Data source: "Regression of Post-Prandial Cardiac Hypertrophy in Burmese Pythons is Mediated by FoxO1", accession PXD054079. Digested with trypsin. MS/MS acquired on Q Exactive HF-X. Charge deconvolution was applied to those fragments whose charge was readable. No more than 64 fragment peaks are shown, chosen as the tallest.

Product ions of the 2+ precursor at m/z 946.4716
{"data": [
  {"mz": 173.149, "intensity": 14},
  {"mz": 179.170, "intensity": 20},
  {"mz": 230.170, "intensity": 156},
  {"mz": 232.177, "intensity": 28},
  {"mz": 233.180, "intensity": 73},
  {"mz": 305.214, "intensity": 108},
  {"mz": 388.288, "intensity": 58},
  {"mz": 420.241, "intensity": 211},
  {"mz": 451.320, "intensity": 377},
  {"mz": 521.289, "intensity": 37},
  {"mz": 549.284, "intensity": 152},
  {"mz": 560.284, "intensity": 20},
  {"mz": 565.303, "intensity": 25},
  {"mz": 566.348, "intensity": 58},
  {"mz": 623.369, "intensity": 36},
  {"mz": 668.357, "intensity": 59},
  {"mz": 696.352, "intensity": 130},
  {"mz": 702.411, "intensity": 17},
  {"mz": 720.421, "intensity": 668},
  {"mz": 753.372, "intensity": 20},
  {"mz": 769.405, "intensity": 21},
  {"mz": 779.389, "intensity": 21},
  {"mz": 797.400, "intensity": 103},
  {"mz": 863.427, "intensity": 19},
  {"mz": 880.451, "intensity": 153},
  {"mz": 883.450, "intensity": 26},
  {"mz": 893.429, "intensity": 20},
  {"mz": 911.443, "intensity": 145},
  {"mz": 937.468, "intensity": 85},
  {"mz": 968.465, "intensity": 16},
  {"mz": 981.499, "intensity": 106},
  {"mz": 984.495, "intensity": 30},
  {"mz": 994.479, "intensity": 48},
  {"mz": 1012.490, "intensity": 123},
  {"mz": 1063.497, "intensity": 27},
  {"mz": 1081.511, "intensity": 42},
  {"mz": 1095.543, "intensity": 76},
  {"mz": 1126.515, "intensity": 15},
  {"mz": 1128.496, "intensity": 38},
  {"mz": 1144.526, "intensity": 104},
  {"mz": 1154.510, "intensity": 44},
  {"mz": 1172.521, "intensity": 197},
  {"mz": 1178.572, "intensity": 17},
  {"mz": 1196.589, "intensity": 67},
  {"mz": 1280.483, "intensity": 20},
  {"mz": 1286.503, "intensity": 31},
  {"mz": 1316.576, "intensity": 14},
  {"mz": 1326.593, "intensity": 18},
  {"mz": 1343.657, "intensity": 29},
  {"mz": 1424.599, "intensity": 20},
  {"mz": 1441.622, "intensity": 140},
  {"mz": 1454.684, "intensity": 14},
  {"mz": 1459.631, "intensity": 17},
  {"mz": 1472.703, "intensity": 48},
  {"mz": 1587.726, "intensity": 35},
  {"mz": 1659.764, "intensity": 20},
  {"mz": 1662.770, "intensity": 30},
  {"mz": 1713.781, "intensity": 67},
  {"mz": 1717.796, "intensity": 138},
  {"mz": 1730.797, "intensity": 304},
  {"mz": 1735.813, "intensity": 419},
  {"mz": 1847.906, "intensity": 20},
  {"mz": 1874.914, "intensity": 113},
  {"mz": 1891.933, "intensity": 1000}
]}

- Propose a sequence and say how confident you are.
  [+304.2071]-DEFTNTC[+57.0215]PGDK[+304.2071] (confidence 0.99)

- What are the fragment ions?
  1891.933 is precursor; 720.421 is y4; 451.320 is y1; 420.241 is b1; 1172.521 is b7; 880.451 is y5; 549.284 is b2; 911.443 is b5; 1441.622 is b10; 696.352 is b3; 1012.490 is b6; 305.214 is whole tag; 981.499 is y6; 1144.526 is a7; 797.400 is b4; 937.468 is precursor-H2O++; 1095.543 is y7; 1196.589 is y8; 668.357 is a3; 566.348 is y2; 994.479 is b6-H2O; 1472.703 is y10; 1154.510 is b7-H2O; 521.289 is a2; 623.369 is y3; 984.495 is a6; 1343.657 is y9; 883.450 is a5; 779.389 is b4-H2O; 769.405 is a4; 893.429 is b5-H2O; 1424.599 is b10-NH3; 863.427 is y5-NH3; 1326.593 is b9; 1178.572 is y8-H2O; 702.411 is y4-H2O; 1454.684 is y10-H2O

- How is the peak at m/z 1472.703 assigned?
  The identity of the m/z 1472.703 peak is y10: the last 10 residues (EFTNTCPGDK), charge 1+.

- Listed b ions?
  b1, b2, b3, b4, b5, b6, b7, b9 and b10.

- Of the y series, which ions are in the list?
  y1, y2, y3, y4, y5, y6, y7, y8, y9 and y10.

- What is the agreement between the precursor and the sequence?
  The expected m/z is 946.4712, making the error +0.4 ppm.